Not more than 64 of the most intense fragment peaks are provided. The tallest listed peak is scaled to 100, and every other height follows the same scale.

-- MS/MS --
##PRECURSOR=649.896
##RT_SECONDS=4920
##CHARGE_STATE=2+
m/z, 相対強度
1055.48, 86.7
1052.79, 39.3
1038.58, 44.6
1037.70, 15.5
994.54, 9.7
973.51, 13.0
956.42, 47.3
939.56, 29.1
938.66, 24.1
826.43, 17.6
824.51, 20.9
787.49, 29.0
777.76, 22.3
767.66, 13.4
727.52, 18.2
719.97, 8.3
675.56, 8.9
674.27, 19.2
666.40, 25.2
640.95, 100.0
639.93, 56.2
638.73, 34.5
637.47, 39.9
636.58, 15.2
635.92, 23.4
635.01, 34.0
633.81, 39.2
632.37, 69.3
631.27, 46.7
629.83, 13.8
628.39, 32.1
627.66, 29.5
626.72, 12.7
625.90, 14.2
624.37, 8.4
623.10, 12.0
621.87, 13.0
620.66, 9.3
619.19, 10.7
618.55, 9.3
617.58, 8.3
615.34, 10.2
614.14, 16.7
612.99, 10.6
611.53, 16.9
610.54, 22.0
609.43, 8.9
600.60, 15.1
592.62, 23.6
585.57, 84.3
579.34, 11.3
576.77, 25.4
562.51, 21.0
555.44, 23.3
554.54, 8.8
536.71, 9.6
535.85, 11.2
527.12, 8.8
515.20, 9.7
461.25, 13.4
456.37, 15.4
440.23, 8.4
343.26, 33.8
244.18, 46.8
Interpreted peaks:
| m/z | ion |
|---|---|
| 640.95 | precursor-H2O++ |
| 244.18 | y2+ |
| 1038.58 | b10-NH3+ |
| 1052.79 | y10+ |
| 343.26 | y3+ |
| 939.56 | b9-NH3+ |
| 938.66 | y9+ |
| 555.44 | y5+ |
| 824.51 | y8+ |
| 826.43 | b8-NH3+ |
| 1037.70 | b10-H2O+ |
| 456.37 | y4+ |
| 600.60 | y11++ |
| 767.66 | y7+ |
| 515.20 | b5-NH3+ |
Leading candidate: VFNNGIVVLVPK 99%
Molecular formula: C62H103N15O15; Calculated monoisotopic mass: 1297.7758 Da; Share of listed intensity explained: 28%; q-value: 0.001; Protein match: Exosome complex exonuclease DIS3 (DIS3, Q08162)

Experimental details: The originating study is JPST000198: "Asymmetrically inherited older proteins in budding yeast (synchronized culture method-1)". Origin (species): Saccharomyces cerevisiae. The study looks for older proteins that are asymmetrically kept by budding yeast mother cells during division. Cells were synchronized in G1 with alpha-factor mating pheromone, then grown through one cycle while newly made proteins were labelled with a stable isotope amino acid. Mother and daughter cells were then separated and analysed in three datasets, each split into fractions. The sample: material: mother cells; treatment: alpha-factor synchronization; time: one cell cycle after G1 release; fraction: fraction 23. The digesting enzyme was trypsin. Instrument: LTQ Orbitrap. Fragments were measured at unit resolution, so match them within 0.5 m/z.